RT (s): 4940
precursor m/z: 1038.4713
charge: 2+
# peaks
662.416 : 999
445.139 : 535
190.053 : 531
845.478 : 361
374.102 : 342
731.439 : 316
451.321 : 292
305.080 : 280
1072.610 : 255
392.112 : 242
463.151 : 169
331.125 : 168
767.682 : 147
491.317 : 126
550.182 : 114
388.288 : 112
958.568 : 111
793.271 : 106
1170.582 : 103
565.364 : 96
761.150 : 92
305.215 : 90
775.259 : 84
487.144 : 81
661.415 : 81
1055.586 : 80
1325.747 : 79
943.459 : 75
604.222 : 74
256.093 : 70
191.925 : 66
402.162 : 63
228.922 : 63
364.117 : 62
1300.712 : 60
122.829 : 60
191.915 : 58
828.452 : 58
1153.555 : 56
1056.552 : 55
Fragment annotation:
m/z 451.321: y1
m/z 565.364: y2
m/z 662.416: y3
m/z 943.459: y5
m/z 1056.552: y6
m/z 1170.582: y7
m/z 190.053: b1
m/z 305.080: b2
m/z 392.112: b3
m/z 463.151: b4
m/z 550.182: b5
m/z 793.271: b7
m/z 731.439: y4-H3PO4
m/z 845.478: y5-H3PO4
m/z 958.568: y6-H3PO4
m/z 1072.610: y7-H3PO4
m/z 1153.555: y7-NH3
m/z 1300.712: y9-H3PO4
m/z 374.102: b3-H2O
m/z 445.139: b4-H2O
m/z 775.259: b7-H2O
m/z 364.117: a3
m/z 331.125: int. SQD
m/z 402.162: int. ASQD
m/z 305.215: whole tag
Candidate sequences: {"[+42.0106]-M[+15.9949]DSASQDINLNS[+79.9663]PNK[+304.2071]": "99%"}
Mods: acetylation on the N-terminus, oxidation on M1, phosphorylation on S12 and a TMTpro tag on K15 | Elemental formula: C75[13C]7H136N21[15N]2O35PS | Calculated monoisotopic mass: 2074.9203 Da | Source protein: Tumor protein D54 (Tpd52l2, Q9CYZ2) | Location: 1-15 | Protein's organism: Mus musculus | Residues whose order the peaks leave open: Q6-D7, N11-S12

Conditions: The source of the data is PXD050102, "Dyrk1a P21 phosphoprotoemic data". The material is from Mus musculus. Conditions of this sample: material: whole brain; time: postnatal day 21; extract: phosphopeptide immunoaffinity enrichment. Enzymatic digestion was performed using trypsin. MS/MS on Orbitrap Fusion, fragmentation by HCD.